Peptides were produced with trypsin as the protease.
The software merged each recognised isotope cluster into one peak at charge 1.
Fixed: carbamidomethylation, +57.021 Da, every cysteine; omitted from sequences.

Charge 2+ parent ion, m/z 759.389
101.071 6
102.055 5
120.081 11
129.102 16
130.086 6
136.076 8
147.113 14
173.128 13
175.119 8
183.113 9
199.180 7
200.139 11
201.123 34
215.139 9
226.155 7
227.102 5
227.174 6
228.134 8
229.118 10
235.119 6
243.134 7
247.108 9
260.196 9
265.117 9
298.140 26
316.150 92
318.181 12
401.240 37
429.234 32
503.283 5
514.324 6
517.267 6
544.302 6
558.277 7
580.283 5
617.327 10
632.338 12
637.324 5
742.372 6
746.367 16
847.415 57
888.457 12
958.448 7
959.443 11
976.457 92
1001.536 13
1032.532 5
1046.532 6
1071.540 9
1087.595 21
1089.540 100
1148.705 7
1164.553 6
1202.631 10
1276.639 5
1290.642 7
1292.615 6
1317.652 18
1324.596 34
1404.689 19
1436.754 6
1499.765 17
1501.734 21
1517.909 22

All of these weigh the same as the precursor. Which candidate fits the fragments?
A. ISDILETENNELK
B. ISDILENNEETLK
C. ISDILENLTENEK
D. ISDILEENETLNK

A
The b and y ion matches total 14 for A, 11 for B, 10 for C and 10 for D.

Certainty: 99%
Interpreted peaks: 102.06 [E immonium], 129.10 [y1-H2O], 130.09 [y1-NH3], 147.11 [y1], 173.13 [a2], 183.11 [b2-H2O], 199.18 [internal IL-CO], 201.12 [b2], 215.14 [internal LE-CO], 227.17 [internal IL], 229.12 [internal DI], 243.13 [internal LE], 260.20 [y2], 298.14 [b3-H2O], 316.15 [b3], 401.24 [a4], 429.23 [b4], 503.28 [y4], 617.33 [y5], 746.37 [y6], 847.42 [y7], 958.45 [y8-H2O], 976.46 [y8], 1071.54 [y9-H2O], 1089.54 [y9], 1202.63 [y10], 1317.65 [y11], 1404.69 [y12]